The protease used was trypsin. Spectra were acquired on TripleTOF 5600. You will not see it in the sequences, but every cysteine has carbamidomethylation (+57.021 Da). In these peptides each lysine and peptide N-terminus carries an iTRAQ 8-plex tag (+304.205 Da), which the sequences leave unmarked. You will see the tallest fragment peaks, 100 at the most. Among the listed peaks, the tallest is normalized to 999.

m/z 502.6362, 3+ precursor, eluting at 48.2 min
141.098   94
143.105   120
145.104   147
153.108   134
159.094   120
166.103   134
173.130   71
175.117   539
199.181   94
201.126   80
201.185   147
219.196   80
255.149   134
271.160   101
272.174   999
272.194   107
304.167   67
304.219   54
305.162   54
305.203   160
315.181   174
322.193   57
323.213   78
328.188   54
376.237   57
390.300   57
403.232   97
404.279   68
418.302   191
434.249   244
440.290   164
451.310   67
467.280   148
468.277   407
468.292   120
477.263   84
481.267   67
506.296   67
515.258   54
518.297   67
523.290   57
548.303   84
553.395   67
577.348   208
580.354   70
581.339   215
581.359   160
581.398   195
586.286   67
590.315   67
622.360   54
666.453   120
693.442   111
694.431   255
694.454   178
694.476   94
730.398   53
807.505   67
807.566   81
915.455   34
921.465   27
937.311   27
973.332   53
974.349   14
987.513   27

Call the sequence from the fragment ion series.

The neutral mass is 1504.887 Da for the 3+ precursor at m/z 502.6362.

y-ion series, C-terminus onward, starting at 19.018 (water plus a proton):
y1 175.117: +156.099 = R
y2 272.174: +97.057 = P
y ion 515.258: +243.084 = a mass that would fit D + Q, or E + N, or G + W
y ion 586.286: +71.028 = A
The whole peptide (MH+) lies 919.61 above the last y ion, matching a stretch of undetermined residues

b fragments, read from the N-terminus, starting with one proton (1.007):
b1 468.277: +467.270 = Y with the terminal +304.21
b2 581.359: +113.082 = L/I
b3 694.454: +113.095 = L/I

The complement of y 586.286 lies 226.16 from b 694.454: a gap consistent with L/I + L/I

Partial sequence: YLL<226.16>A<243.084>PR. L = Leu or Ile.

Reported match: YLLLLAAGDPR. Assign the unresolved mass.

- LL: calculated 226.168, observed 226.16
- AGD: calculated 243.086, observed 243.084
Whole peptide: calculated 1504.892 Da, measured 1504.887.

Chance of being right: 98%
Fragment ions:
y1	175.117
y2	272.174
y5	515.258
y6	586.286
b1	468.277
b2	581.359
b3	694.454
y2-NH3	255.149
a1	440.290
a3	666.453